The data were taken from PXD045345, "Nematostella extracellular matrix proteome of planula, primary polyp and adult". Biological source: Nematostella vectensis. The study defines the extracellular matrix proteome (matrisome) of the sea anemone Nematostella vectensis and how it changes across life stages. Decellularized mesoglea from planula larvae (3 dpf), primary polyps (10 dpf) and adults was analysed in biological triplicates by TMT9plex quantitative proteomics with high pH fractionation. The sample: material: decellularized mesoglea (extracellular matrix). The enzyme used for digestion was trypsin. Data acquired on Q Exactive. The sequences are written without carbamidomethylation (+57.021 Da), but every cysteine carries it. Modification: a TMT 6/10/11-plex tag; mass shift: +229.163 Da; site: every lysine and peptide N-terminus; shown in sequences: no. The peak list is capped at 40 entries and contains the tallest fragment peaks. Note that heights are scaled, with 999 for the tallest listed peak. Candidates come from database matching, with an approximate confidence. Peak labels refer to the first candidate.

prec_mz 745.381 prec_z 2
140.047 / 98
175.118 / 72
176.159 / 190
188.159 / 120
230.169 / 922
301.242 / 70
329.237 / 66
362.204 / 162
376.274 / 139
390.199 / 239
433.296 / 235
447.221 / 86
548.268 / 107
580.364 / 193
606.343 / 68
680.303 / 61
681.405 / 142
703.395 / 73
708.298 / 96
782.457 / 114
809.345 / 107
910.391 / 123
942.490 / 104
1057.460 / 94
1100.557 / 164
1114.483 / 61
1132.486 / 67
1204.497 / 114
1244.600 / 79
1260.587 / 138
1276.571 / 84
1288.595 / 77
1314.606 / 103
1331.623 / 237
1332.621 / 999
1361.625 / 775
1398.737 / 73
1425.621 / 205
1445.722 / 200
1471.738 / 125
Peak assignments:
376.27  y_1
433.30  y_2
580.36  y_3
681.41  y_4
782.46  y_5
942.49  y_6
1100.56  y_8
390.20  b_1
447.22  b_2
548.27  b_3
708.30  b_4
809.35  b_5
910.39  b_6
1057.46  b_7
1114.48  b_8
362.20  a_1
680.30  a_4
230.17  cleaved tag
Suggested sequence: CGTCTTFGK, 99%
Modifications: only the fixed ones | Calculated mass: 1488.7471 Da | Cleavages seen: 8 of 8 | Species: Nematostella vectensis | Precursor neutral mass: 1488.747 Da | Residues whose order the peaks leave open: none